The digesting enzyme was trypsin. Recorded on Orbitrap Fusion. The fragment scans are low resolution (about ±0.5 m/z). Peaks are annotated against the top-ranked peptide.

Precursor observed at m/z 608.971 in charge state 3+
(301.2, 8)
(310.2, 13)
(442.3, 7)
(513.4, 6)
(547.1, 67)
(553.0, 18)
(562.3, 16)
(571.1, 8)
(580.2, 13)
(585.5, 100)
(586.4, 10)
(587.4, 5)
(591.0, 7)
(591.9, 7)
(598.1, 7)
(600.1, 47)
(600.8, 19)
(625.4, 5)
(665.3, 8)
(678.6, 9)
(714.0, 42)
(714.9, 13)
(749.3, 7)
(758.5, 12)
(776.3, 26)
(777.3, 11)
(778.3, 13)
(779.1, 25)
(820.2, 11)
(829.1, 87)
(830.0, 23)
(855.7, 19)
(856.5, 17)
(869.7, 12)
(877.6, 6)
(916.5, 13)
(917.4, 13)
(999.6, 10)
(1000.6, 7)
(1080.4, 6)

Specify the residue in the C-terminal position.
Lysine [K].

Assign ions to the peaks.
  310.2 y2
  665.3 y5
  571.1 y9++
  678.6 y11++
  714.0 y12++
  778.3 y13++
  829.1 y14++
  553.0 y14+++
  877.6 y15++
  585.5 y15+++
  758.5 b14++
  776.3 y6-NH3
  547.1 y14-H2O+++
  749.3 b14-H2O++
  442.3 a5
  777.3 y6-NH3 iso1

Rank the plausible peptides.
  APTEANTFLSKPEEYK (0.99)